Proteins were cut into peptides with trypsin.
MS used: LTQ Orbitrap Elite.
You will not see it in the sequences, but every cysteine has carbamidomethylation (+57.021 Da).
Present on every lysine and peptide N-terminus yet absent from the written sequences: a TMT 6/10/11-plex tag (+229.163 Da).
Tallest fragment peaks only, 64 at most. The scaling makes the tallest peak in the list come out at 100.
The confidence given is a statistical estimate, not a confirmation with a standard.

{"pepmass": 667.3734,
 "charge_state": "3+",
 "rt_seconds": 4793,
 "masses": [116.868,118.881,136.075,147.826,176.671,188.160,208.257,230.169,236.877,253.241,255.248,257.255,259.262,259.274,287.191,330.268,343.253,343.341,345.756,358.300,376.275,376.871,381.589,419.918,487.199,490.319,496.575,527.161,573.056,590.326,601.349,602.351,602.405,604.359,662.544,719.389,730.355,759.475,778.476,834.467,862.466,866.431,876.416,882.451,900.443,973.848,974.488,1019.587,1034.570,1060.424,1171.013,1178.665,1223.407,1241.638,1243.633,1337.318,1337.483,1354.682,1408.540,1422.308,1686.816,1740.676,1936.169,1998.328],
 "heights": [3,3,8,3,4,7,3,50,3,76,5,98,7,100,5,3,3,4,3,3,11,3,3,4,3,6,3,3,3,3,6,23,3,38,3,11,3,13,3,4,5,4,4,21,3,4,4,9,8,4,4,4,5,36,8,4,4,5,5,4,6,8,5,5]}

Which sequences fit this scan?
GKDPYVYDNNK
Reliability: very strong

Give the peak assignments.
136.075 immonium Y
230.169 whole tag
287.191 b1
376.275 y1
490.319 y2
604.359 y3
719.389 y4
759.475 b3
882.451 y5
1019.587 b5
1241.638 y8

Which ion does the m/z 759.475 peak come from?
The peak at m/z 759.475 is the ion b3, which here means the first 3 residues (GKD), charge 1+.